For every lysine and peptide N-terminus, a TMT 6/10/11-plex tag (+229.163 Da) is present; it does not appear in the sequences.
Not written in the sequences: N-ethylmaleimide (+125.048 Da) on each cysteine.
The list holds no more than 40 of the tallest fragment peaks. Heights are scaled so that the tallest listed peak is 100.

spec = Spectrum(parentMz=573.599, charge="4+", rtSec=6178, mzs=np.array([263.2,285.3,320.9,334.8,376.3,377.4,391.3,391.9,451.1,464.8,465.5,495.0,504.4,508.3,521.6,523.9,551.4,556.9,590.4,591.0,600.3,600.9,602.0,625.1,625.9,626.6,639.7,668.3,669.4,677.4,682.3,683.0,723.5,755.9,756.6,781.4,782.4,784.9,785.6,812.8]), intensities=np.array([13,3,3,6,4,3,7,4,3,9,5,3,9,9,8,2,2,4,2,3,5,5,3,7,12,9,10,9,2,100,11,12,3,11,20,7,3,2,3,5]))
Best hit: HSDVLFLAVKPHIIPF (prob. 0.99)
Mods: only the fixed ones
Molecular formula: C106[13C]8H177N23[15N]2O24
Calculated monoisotopic mass: 2290.3607 Da
Share of listed intensity explained: 66%
Cleavages seen: 8 of 15
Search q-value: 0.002
Specificity: one end was not made by the enzyme
Residues whose order the peaks leave open: H1-V4, V9-K10, P11-I13, P15-F16
Peak labels:
* 263.2 = y_2
* 376.3 = y_3
* 464.8 = b_6(2+)
* 504.4 = y_11(3+)
* 521.6 = b_7(2+)
* 551.4 = b_3-18
* 556.9 = b_8(2+)
* 590.4 = y_8(2+)
* 625.9 = y_9(2+)
* 639.7 = b_13(3+)
* 668.3 = b_4
* 669.4 = b_4 iso1
* 677.4 = b_14(3+)
* 682.3 = y_10(2+)
* 723.5 = y_6
* 755.9 = y_11(2+)
* 781.4 = b_5
* 782.4 = b_5 iso1
* 812.8 = y_12(2+)

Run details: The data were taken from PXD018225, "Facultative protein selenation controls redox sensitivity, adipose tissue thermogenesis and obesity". The sample was prepared from Mus musculus. Digestion protease: trypsin. MS2 spectra: CID, acquired on LTQ Orbitrap Velos. MS2 resolution: low (0.5 m/z tolerance).